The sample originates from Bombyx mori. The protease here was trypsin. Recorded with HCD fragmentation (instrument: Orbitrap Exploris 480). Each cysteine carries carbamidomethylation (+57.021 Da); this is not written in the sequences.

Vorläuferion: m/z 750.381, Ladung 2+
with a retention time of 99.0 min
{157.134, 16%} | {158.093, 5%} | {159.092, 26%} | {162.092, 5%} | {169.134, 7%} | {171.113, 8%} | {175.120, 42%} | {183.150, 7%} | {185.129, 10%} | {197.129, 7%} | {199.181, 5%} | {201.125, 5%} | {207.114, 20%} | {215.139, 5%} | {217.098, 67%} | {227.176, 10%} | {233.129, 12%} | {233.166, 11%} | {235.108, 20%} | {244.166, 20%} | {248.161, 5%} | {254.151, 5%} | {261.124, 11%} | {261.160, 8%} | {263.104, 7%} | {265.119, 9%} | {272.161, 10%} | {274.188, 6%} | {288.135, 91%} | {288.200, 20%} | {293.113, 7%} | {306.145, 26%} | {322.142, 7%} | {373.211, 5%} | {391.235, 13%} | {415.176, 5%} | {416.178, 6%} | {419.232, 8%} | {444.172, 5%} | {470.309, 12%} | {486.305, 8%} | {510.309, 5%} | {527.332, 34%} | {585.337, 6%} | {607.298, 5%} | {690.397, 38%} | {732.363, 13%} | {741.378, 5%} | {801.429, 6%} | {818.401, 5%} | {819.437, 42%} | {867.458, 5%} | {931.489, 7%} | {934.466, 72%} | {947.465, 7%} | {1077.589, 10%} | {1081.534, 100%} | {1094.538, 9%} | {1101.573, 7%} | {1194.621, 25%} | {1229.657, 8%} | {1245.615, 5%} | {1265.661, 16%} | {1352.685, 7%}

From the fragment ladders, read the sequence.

Precursor m/z 750.381, charge 2+, neutral mass 1498.747 Da.

y series read C-terminus first; origin at water plus a proton (19.018):
y1 175.120: +156.102 = R
y2 274.188: +99.068 = V
y4 470.309: +196.121 = maybe P + V; order not shown
y5 527.332: +57.023 = G
y6 690.397: +163.065 = Y
y7 819.437: +129.040 = E
y8 934.466: +115.029 = D
y9 1081.534: +147.068 = F
y10 1194.621: +113.087 = L/I
y11 1265.661: +71.040 = A
y12 1352.685: +87.024 = S
What remains between the final y ion and the whole peptide (MH+)? 147.07 = F

Here is the b series, read from the N-terminus and starting from a proton (1.007):
b2 235.108: +234.101 = maybe A + Y, or F + S, or H + P; order not shown
b3 306.145: +71.037 = A
b4 419.232: +113.087 = L/I

From these steps alone: FSALFDEYG[gap 196.121]VR. L is written for L/I.

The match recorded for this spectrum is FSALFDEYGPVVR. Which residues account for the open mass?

PV accounts for the 196.121 gap (calc. 196.121).
Whole peptide: calculated 1498.746 Da, measured 1498.747.

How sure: near certain, 99%
Fragment ions:
int. AL-CO: 157.134
y1-NH3: 158.093
int. PV-CO: 169.134
y1: 175.120
int. AL: 185.129
int. PV: 197.129
a2: 207.114
b2-H2O: 217.098
int. LF-CO: 233.166
b2: 235.108
int. GPV: 254.151
int. LF: 261.160
int. FD: 263.104
int. EY-CO: 265.119
int. SAL: 272.161
y2: 274.188
b3-H2O: 288.135
int. EY: 293.113
b3: 306.145
a4: 391.235
b4: 419.232
y4: 470.309
y5-NH3: 510.309
y5: 527.332
y6: 690.397
prec-H2O^2: 741.378
y7-H2O: 801.429
y7: 819.437
y8: 934.466
y9: 1081.534
y10: 1194.621
y11: 1265.661
y12: 1352.685